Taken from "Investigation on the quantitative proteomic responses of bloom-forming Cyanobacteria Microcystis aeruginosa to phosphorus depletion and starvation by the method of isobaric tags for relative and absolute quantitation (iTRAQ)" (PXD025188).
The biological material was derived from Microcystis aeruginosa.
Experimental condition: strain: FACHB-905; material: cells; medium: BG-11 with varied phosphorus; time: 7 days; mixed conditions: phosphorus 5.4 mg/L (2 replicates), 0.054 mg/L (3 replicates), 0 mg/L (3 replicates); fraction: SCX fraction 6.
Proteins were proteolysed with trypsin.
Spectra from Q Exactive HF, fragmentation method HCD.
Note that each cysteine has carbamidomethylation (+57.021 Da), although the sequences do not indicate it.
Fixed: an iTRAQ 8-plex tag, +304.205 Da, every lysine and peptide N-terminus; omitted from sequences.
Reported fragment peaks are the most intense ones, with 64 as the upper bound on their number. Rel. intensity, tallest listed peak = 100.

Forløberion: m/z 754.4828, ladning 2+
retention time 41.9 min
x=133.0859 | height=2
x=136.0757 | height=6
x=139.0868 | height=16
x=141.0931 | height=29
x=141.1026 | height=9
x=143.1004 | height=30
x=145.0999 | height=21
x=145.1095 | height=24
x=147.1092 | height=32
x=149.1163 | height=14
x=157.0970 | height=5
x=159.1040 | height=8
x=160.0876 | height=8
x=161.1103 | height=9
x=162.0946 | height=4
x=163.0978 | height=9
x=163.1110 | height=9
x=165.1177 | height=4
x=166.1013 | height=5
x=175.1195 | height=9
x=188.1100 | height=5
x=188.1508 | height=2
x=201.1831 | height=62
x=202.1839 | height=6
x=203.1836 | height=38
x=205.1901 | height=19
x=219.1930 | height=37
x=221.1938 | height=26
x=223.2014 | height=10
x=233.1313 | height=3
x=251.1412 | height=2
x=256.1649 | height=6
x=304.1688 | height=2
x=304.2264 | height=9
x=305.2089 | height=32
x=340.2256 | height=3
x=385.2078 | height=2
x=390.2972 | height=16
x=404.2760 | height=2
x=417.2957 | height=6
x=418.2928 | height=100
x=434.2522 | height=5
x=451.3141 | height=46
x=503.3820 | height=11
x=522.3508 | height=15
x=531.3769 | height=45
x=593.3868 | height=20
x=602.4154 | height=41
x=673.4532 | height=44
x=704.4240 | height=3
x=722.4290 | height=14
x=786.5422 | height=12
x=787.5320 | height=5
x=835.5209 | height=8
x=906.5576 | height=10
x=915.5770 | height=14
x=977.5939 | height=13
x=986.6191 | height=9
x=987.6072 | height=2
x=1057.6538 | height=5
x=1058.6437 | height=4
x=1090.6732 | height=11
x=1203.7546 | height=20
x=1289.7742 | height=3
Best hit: LLAAIEAAK
Match probability: 0.99
Not ruled out: none
Modified residues: only the fixed ones; Molecular formula: C55[13C]14H122N16[15N]2O18; Precursor error: -5.6 ppm; Intensity explained: 48%; Protein match: Two-component response regulator (MAE_19750, B0JXH0); Precursor neutral mass: 1506.951 Da
Assignments:
x=133.0859 | height=2 | ion=?
x=136.0757 | height=6 | ion=?
x=139.0868 | height=16 | ion=?
x=141.0931 | height=29 | ion=?
x=141.1026 | height=9 | ion=?
x=143.1004 | height=30 | ion=?
x=145.0999 | height=21 | ion=?
x=145.1095 | height=24 | ion=?
x=147.1092 | height=32 | ion=?
x=149.1163 | height=14 | ion=?
x=157.0970 | height=5 | ion=?
x=159.1040 | height=8 | ion=?
x=160.0876 | height=8 | ion=?
x=161.1103 | height=9 | ion=?
x=162.0946 | height=4 | ion=?
x=163.0978 | height=9 | ion=?
x=163.1110 | height=9 | ion=?
x=165.1177 | height=4 | ion=?
x=166.1013 | height=5 | ion=?
x=175.1195 | height=9 | ion=?
x=188.1100 | height=5 | ion=?
x=188.1508 | height=2 | ion=?
x=201.1831 | height=62 | ion=?
x=202.1839 | height=6 | ion=?
x=203.1836 | height=38 | ion=?
x=205.1901 | height=19 | ion=?
x=219.1930 | height=37 | ion=?
x=221.1938 | height=26 | ion=?
x=223.2014 | height=10 | ion=?
x=233.1313 | height=3 | ion=?
x=251.1412 | height=2 | ion=?
x=256.1649 | height=6 | ion=int. LAA
x=304.1688 | height=2 | ion=?
x=304.2264 | height=9 | ion=?
x=305.2089 | height=32 | ion=tag ion
x=340.2256 | height=3 | ion=?
x=385.2078 | height=2 | ion=int. AAIE
x=390.2972 | height=16 | ion=a1
x=404.2760 | height=2 | ion=?
x=417.2957 | height=6 | ion=?
x=418.2928 | height=100 | ion=b1
x=434.2522 | height=5 | ion=?
x=451.3141 | height=46 | ion=y1
x=503.3820 | height=11 | ion=a2
x=522.3508 | height=15 | ion=y2
x=531.3769 | height=45 | ion=b2
x=593.3868 | height=20 | ion=y3
x=602.4154 | height=41 | ion=b3
x=673.4532 | height=44 | ion=b4
x=704.4240 | height=3 | ion=y4-H2O
x=722.4290 | height=14 | ion=y4
x=786.5422 | height=12 | ion=b5
x=787.5320 | height=5 | ion=?
x=835.5209 | height=8 | ion=y5
x=906.5576 | height=10 | ion=y6
x=915.5770 | height=14 | ion=b6
x=977.5939 | height=13 | ion=y7
x=986.6191 | height=9 | ion=b7
x=987.6072 | height=2 | ion=?
x=1057.6538 | height=5 | ion=b8
x=1058.6437 | height=4 | ion=?
x=1090.6732 | height=11 | ion=y8
x=1203.7546 | height=20 | ion=?
x=1289.7742 | height=3 | ion=?